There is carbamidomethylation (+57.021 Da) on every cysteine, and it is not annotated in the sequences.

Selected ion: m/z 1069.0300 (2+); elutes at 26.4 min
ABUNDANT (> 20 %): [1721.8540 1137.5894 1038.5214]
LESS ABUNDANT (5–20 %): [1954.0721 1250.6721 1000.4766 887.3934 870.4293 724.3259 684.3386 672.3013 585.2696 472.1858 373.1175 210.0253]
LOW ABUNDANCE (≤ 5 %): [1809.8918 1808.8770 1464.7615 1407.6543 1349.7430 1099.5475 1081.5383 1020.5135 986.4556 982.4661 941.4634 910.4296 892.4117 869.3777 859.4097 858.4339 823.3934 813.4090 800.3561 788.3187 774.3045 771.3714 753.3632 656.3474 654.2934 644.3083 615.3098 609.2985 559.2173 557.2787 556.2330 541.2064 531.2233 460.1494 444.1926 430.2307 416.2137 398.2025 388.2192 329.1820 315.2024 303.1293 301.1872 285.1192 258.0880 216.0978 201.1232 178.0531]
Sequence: SGAISPCDVIVPAGPTGQDPAK
Confidence: confident, 99%
Competing matches: none
Mods: only the fixed ones
Calculated monoisotopic mass: 2136.0521 Da
Protein's organism: Acanthamoeba castellanii
Order not fixed by the main ion series: S1-A3, P6-C7, P15-T16, G17-Q18, P20-K22
Interpreted peaks:
y2-NH3+	201.12
b3+	216.10
a4+	301.19
y3+	315.20
b4+	329.18
internal-PCD	373.12
a5+	388.22
b5-H2O+	398.20
b5+	416.21
y4+	430.23
internal-SPCD	460.15
internal-PCDV	472.19
internal-PCDVI	585.27
y6+	615.31
internal-PCDVIV	684.34
b8+	788.32
y8+	813.41
b9-H2O+	869.38
y9+	870.43
b9+	887.39
y10+	941.46
b10-H2O+	982.47
b10+	1000.48
y11-H2O+	1020.51
y11+	1038.52
b11-H2O+	1081.54
b11+	1099.55
y12+	1137.59
y13+	1250.67
y14+	1349.74
y15+	1464.76
y17+	1721.85
y18+	1808.88
y18+ M+1	1809.89

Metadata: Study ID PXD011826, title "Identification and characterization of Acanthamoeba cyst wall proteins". The sample derives from Acanthamoeba castellanii str. Neff. Enzymatic digestion was performed using trypsin.